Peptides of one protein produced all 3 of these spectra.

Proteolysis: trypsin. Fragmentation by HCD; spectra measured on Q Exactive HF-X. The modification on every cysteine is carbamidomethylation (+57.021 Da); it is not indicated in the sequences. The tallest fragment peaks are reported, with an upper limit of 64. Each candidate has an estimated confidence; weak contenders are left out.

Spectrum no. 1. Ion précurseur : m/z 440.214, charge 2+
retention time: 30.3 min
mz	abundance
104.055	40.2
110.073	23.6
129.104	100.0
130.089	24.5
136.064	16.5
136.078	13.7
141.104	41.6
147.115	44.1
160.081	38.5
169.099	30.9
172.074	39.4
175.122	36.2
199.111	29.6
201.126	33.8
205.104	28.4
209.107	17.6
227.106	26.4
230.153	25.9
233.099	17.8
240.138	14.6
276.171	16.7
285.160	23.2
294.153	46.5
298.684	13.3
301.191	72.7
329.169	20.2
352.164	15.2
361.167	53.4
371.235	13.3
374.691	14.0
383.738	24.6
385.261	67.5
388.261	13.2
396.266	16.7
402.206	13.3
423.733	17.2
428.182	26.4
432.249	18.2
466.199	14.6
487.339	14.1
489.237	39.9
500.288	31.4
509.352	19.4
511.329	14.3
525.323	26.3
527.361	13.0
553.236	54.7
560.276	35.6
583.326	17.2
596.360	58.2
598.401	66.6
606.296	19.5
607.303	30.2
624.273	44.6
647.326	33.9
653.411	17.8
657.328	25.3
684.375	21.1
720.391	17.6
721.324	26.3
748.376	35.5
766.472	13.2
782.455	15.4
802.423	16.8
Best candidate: MTM(+15.99)DPIR
Est. probability: 99%
Marked peaks:
175.122  y1
385.261  y3
500.288  y4
647.326  y5
748.376  y6
374.691  y6++
233.099  b2
583.326  y5-CH4SO
684.375  y6-CH4SO
205.104  a2
104.055  immonium M
Probable second peptide in the scan: KVVISAPASGDM(+15.99)K (3+, m/z 440.25): y1 147.115, y2 294.153, b5 527.361, y5 553.236, b6 598.401, y6 624.273, y7 721.324

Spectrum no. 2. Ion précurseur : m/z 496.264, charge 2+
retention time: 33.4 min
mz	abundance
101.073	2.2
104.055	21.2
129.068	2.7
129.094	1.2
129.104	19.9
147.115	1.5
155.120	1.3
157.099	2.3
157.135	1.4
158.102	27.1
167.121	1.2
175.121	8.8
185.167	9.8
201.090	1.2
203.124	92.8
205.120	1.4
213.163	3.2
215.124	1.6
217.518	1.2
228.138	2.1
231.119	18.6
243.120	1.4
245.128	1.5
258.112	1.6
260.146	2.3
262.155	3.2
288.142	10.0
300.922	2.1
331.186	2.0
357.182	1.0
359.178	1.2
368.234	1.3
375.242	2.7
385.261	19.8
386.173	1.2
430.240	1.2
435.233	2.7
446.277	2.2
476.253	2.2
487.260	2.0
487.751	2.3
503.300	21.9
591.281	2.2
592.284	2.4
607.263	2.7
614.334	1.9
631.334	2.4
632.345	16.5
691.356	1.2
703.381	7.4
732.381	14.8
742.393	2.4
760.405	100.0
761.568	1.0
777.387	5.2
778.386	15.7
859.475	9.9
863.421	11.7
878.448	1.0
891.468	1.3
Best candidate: KMTMDPIR
Est. probability: 90%
Marked peaks:
175.121  y1
385.261  y3
631.334  y5
732.381  y6
863.421  y7
260.146  b2
607.263  b5
368.234  y3-NH3
243.120  b2-NH3
487.260  prec-H2O++
487.751  prec-NH3++
104.055  immonium M
Probable second peptide in the scan: MVGAEGALSR (2+, m/z 495.76): b2 231.119, y2 262.155, b3 288.142, b4 359.178, y3 375.242, y4 446.277, y5 503.300, y6 632.345, y7 703.381, y8 760.405, y9 859.475

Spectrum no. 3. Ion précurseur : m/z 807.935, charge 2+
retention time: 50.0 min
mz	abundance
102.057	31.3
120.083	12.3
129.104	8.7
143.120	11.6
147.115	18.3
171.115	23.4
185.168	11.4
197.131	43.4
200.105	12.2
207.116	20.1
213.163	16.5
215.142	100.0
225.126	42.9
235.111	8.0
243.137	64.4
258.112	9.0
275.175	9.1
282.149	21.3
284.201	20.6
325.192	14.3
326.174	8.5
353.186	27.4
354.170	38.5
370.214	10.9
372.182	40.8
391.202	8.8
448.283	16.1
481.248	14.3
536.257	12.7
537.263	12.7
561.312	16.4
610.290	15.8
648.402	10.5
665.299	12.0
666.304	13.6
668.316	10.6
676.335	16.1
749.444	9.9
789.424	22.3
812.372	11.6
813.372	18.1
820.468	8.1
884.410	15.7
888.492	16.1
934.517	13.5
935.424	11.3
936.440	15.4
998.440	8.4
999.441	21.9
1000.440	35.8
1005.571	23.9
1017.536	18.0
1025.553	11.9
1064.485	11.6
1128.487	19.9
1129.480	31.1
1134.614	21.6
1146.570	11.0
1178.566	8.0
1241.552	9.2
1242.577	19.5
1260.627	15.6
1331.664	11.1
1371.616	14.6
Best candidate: (-17.03)-QGLAQEANATSISTLK
Est. probability: 95%
Marked peaks:
147.115  y1
448.283  y4
648.402  y6
749.444  y7
1005.571  y10
1134.614  y11
282.149  b3
353.186  b4
481.248  b5
610.290  b6
129.104  y1-H2O
325.192  a4
102.057  immonium E

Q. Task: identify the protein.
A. Large ribosomal subunit protein bL9 (rplI, A0A1D2L124, Brochothrix thermosphacta).

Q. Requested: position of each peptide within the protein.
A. QGLAQEANATSISTLK (33-48), KMTMDPIR (114-121), MTMDPIR (115-121).

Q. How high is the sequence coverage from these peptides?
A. 24/148 residues (16%).